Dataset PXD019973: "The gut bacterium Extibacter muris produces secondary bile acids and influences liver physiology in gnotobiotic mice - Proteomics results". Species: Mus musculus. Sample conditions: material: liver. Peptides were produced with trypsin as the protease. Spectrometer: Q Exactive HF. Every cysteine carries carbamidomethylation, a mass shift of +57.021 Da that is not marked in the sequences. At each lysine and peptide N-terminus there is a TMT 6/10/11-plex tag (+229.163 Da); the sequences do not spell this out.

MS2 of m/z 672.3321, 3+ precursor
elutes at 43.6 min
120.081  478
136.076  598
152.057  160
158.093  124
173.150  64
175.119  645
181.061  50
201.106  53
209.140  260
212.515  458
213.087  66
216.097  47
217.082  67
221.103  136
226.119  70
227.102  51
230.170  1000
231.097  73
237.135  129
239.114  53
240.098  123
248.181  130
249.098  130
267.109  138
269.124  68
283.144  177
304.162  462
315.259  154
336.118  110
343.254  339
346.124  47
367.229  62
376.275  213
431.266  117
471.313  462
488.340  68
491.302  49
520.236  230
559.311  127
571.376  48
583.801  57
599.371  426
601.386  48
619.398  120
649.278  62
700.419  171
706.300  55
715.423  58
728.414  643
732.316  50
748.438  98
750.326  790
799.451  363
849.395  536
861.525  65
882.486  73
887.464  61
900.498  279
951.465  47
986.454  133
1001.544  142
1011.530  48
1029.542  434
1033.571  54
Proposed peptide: LQQEATEHVTESEER 0.99
Mods: only the fixed ones | Mass error: -3.0 ppm | Bond coverage: 13 of 14 | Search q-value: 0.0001 | Organism: Mus musculus | Residues whose order the peaks leave open: S12-E13
Peak assignments: {"230.170": "intact tag", "750.326": "y6", "175.119": "y1", "728.414": "b4", "849.395": "y7", "304.162": "y2", "471.313": "b2", "1029.542": "b7", "599.371": "b3", "799.451": "b5", "343.254": "b1", "900.498": "b6", "209.140": "int. HV-28", "520.236": "y4", "700.419": "a4", "315.259": "a1", "1001.544": "a7", "267.109": "int. EH", "986.454": "y8", "249.098": "int. EH-18", "237.135": "int. HV", "158.093": "y1-17", "231.097": "int. TE", "882.486": "b6-18", "217.082": "int. ES", "213.087": "int. TE-18", "649.278": "y5", "583.801": "b8^2", "239.114": "int. EH-28", "732.316": "y6-18", "571.376": "a3", "1011.530": "b7-18", "346.124": "int. ESE"}